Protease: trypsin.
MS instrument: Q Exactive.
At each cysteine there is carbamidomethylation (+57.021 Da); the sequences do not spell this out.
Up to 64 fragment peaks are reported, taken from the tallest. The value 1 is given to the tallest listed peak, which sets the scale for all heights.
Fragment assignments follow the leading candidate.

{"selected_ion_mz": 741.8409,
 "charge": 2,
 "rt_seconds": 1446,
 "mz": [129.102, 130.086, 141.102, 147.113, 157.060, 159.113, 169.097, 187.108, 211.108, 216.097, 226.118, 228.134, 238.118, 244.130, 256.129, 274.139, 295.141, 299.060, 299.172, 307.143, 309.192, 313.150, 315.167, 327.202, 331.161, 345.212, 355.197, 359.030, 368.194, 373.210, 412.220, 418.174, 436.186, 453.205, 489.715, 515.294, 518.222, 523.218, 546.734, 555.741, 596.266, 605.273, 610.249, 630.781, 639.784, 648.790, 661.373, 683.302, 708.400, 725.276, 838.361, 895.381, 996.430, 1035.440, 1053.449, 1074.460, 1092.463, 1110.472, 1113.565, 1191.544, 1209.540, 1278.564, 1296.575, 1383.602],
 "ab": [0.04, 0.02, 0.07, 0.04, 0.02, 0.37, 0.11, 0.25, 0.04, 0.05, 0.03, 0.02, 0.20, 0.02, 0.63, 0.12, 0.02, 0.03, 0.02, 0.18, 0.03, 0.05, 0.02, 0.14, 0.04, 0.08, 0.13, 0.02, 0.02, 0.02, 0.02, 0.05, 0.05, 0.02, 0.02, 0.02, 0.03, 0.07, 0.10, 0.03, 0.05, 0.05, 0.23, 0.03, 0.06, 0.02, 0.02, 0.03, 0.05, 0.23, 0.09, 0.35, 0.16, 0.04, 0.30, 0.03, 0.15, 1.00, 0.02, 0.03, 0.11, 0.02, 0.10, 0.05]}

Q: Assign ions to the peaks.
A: y1-H2O = 129.10; y1-NH3 = 130.09; y1 = 147.11; a2 = 159.11; b2-H2O = 169.10; b2 = 187.11; internal-GGT = 216.10; internal-SVG-H2O = 226.12; internal-SVG = 244.13; b3-H2O = 256.13; b3 = 274.14; y2 = 307.14; internal-VGGT = 315.17; internal-SSVG = 331.16; a4 = 345.21; b4-H2O = 355.20; b4 = 373.21; b5-H2O = 412.22; y3-H2O = 418.17; y3 = 436.19; y9-H2O^2 = 489.72; y10-H2O^2 = 518.22; y4 = 523.22; y11-H2O^2 = 546.73; y11^2 = 555.74; y12-H2O^2 = 596.27; y12^2 = 605.27; y5 = 610.25; y13-H2O^2 = 639.78; y13^2 = 648.79; y14-H2O^2 = 683.30; y6 = 725.28; y7 = 838.36; y8 = 895.38; y9 = 996.43; y10-H2O = 1035.44; y10 = 1053.45; y11-H2O = 1092.46; y11 = 1110.47; y12 = 1209.54; y13-H2O = 1278.56; y13 = 1296.58; y14 = 1383.60

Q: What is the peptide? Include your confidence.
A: VSSVGGTGLDSSECK
Chance of being right: 99%

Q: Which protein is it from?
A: Uncharacterized protein (TGVEG_292950, V5B071), residues 1795 to 1809; the same sequence is also encoded elsewhere (other genes: 1).

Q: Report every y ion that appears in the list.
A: y1, y2, y3, y4, y5, y6, y7, y8, y9, y10, y11, y12, y13 and y14.

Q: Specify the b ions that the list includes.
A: b2, b3 and b4.

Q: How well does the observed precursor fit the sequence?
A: From the calculated m/z, 741.8407, an error of +0.3 ppm follows.